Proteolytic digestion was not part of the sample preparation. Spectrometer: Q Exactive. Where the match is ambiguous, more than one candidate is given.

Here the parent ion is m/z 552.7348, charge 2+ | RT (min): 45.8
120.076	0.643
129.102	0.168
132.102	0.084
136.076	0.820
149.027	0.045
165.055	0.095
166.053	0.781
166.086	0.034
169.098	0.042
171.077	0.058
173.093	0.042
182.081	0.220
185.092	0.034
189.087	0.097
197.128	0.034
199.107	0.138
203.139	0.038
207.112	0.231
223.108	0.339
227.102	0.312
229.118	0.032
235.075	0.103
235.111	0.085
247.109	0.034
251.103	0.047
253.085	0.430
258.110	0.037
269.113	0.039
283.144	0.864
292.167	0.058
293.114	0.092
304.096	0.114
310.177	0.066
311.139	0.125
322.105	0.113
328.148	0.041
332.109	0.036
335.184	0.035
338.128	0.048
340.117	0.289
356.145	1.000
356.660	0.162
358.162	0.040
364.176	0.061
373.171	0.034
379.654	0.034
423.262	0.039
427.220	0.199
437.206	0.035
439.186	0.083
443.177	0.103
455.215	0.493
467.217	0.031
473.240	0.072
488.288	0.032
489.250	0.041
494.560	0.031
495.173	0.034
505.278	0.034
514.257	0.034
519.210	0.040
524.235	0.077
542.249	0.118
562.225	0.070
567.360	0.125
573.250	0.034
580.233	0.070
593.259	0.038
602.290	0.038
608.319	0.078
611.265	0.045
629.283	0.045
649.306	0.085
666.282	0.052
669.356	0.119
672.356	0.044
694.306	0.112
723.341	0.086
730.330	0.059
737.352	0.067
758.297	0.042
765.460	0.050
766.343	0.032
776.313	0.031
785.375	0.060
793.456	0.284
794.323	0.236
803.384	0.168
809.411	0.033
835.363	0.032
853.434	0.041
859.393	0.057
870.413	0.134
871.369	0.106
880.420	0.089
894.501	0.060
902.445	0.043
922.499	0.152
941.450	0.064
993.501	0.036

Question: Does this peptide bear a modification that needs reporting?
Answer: Affirmative: oxidation on M9.

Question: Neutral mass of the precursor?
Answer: That works out to 1103.455 Da: (m/z − 1.00728) × 2.

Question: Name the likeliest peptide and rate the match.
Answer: FYPEEVSSM[+15.9949]
Estimated probability: 0.99

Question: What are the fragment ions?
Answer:
m/z 356.145: internal-PEE
m/z 283.144: a2
m/z 136.076: imm(Y)
m/z 166.053: y1
m/z 455.215: internal-PEEV
m/z 253.085: y2
m/z 340.117: y3
m/z 794.323: y7
m/z 311.139: b2
m/z 542.249: internal-PEEVS
m/z 322.105: y3-H2O
m/z 235.075: y2-H2O
m/z 189.087: y2-CH4SO
m/z 439.186: y4
m/z 730.330: y7-CH4SO
m/z 666.282: b5
m/z 358.162: internal-EEV
m/z 519.210: internal-YPEE
m/z 776.313: y7-H2O

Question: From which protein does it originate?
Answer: Heat shock cognate 71 kDa protein (HSPA8, P11142), residues 114 to 122.